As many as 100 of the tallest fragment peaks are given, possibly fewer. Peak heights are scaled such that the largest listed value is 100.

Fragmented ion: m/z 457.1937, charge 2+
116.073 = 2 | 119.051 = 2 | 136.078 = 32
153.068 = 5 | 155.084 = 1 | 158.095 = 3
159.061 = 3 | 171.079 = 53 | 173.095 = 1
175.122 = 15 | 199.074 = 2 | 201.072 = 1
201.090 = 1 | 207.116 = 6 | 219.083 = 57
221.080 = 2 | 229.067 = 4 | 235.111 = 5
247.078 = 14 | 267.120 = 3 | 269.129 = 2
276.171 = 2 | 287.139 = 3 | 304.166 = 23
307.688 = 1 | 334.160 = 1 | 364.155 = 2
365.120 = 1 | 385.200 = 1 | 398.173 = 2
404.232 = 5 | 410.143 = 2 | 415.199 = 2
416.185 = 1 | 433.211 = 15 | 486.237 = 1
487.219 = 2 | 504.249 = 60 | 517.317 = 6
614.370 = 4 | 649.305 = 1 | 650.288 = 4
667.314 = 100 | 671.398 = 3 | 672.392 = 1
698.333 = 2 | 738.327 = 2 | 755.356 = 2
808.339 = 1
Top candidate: DMYAEER
Certainty: high, 99%
Mods: none; Monoisotopic mass: 912.3647 Da; Precursor mass error: +8.9 ppm; Cleavages seen: 5 of 6; Protein match: Dehydrodolichyl diphosphate synthase complex subunit DHDDS (DHDDS, Q86SQ9); Residues: 259-265; Protein's organism: Homo sapiens; Precursor neutral mass: 912.373 Da; Order not fixed by the main ion series: D1-M2
Fragment matches: 136.08 is immonium Y | 158.10 is y(1)-NH3 | 173.10 is internal-AE-CO | 175.12 is y(1) | 201.09 is internal-AE | 207.12 is internal-YA-CO | 219.08 is a(2) | 229.07 is b(2)-H2O | 235.11 is internal-YA | 247.08 is b(2) | 287.14 is y(2)-NH3 | 304.17 is y(2) | 334.16 is y(5)++ | 364.16 is internal-YAE | 410.14 is b(3) | 415.20 is y(3)-H2O | 416.19 is y(3)-NH3 | 433.21 is y(3) | 486.24 is y(4)-H2O | 487.22 is y(4)-NH3 | 504.25 is y(4) | 649.31 is y(5)-H2O | 650.29 is y(5)-NH3 | 667.31 is y(5)

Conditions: The sample was obtained from Homo sapiens. The sample was digested using trypsin. Peptide fragmentation: HCD.